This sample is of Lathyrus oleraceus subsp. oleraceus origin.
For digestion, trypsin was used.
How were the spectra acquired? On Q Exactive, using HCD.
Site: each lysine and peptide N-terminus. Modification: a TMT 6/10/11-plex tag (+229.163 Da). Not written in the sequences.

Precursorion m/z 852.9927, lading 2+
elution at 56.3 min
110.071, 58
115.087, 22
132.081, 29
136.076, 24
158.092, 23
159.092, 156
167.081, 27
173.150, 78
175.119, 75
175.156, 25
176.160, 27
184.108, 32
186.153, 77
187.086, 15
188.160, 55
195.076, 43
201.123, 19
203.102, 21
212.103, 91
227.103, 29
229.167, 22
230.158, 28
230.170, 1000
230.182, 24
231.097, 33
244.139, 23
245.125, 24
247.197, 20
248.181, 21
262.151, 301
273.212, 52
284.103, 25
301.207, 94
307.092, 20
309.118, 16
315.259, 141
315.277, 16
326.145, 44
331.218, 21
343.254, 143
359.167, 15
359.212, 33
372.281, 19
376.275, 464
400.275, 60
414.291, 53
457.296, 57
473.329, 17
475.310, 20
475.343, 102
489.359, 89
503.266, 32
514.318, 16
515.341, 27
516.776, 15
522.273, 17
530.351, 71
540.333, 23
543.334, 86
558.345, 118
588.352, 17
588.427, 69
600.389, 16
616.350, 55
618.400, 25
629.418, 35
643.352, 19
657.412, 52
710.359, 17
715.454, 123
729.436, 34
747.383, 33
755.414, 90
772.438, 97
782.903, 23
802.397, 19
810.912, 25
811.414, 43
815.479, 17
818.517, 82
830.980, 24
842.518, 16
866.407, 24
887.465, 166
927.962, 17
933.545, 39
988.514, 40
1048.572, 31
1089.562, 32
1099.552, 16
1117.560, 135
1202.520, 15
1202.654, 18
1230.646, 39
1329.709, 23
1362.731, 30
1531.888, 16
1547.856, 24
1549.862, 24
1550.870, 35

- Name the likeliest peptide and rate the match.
  LGGTVDDTELVK
Certainty: firm
Other candidates: n/a

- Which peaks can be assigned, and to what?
  intact tag (230.170); a1 (315.259); b1 (343.254); a2 (372.281); y1 (376.275); b2 (400.275); b3 (457.296); y2 (475.343); a4 (530.351); b4-H2O (540.333); b4 (558.345); y3 (588.427); a5 (629.418); b5 (657.412); b6 (772.438); y5 (818.517); b7 (887.465); y6 (933.545); b8 (988.514); y7 (1048.572); a9 (1089.562); b9-H2O (1099.552); b9 (1117.560); b10 (1230.646); b11 (1329.709); y11 (1362.731)

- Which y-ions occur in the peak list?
  y1, y2, y3, y5, y6, y7 and y11.

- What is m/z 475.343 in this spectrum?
  mz=475.343; ion=y2; description=the last 2 residues (VK), charge 1+